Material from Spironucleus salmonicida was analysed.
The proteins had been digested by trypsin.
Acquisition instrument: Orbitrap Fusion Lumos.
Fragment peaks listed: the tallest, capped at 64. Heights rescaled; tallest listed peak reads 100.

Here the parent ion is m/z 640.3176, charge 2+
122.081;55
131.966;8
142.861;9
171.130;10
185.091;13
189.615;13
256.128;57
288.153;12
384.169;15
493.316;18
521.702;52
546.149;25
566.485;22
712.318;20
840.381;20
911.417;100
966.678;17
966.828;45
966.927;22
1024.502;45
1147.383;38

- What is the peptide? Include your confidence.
  SPAIAQMMFQR (0.99)

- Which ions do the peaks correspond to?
  185.091 b2+; 256.128 b3+; 712.318 y5+; 840.381 y6+; 911.417 y7+; 1024.502 y8+

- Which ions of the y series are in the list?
  y5, y6, y7 and y8.

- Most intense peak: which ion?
  Assignment for m/z 911.417: y7+, i.e. the last 7 residues (AQMMFQR), charge 1+.

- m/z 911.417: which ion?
  The signal at m/z 911.417 is annotated y7+: the last 7 residues (AQMMFQR), charge 1+.